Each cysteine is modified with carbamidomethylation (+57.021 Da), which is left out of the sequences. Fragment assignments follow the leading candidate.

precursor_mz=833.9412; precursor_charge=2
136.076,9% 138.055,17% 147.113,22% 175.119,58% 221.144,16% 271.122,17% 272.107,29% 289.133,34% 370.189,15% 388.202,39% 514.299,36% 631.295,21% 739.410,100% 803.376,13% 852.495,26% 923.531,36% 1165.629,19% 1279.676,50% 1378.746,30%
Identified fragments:
ion	m/z
y1 +R	175.119
y4 +PIE	514.299
y6 +PQ	739.410
y7 +L	852.495
y8 +A	923.531
y10 +NQ	1165.629
y11 +N	1279.676
y12 +V	1378.746
b2 +CK	289.133
b3 +V	388.202
b2-H2O	271.122
b2-NH3	272.107
b3-H2O	370.189
Matches: {"CKVNNQALPQPIER": "secure"}
PTMs: only the fixed ones
Molecular formula: C70H119N23O22S
Theoretical neutral mass: 1665.8621 Da
Precursor mass error: +3.5 ppm
Explained intensity: 83%
Backbone bonds with an ion: 8 of 13
Measured neutral mass: 1665.868 Da
Order taken from the database: C1-K2, N5-Q6, P9-Q10, P11-E13

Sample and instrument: The sample material stems from Equus caballus. Recorded for this sample: material: synovial fluid; health: osteoarthritis; extract: ProteoMiner low-abundance protein enrichment, on-bead tryptic digest. Digestion was done with trypsin. The instrument used was Q Exactive.